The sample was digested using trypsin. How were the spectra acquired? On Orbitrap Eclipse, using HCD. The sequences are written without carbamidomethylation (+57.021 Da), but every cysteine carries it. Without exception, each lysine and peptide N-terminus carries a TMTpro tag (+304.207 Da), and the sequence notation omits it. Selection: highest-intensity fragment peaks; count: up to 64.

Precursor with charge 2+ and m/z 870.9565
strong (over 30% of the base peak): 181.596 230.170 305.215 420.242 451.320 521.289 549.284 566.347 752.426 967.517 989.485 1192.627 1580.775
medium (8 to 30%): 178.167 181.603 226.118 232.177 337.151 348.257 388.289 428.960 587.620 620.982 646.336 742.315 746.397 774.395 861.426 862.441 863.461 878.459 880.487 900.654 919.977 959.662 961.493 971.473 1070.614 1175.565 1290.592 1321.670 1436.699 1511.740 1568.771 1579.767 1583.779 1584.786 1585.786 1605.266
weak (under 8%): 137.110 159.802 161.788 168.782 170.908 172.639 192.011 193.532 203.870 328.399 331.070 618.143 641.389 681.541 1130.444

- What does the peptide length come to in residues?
  The peptide is 9 residues long.

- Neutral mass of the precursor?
  Subtract 1.00728 from the m/z and multiply the result by 2: 1739.898 Da.

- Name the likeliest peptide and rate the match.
  #1 DEPQSQWDK [99%]

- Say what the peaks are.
  226.118 = int(PQ) | 305.215 = whole tag | 420.242 = b1+ | 451.320 = y1+ | 521.289 = a2+ | 549.284 = b2+ | 566.347 = y2+ | 646.336 = b3+ | 742.315 = int(PQSQWD) | 746.397 = a4+ | 752.426 = y3+ | 774.395 = b4+ | 861.426 = b5+ | 862.441 = precursor-NH3++ | 863.461 = y4-NH3+ | 880.487 = y4+ | 961.493 = a6+ | 967.517 = y5+ | 971.473 = b6-H2O+ | 989.485 = b6+ | 1175.565 = b7+ | 1192.627 = y7+ | 1290.592 = b8+ | 1321.670 = y8+

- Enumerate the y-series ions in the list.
  y1, y2, y3, y4, y5, y7 and y8.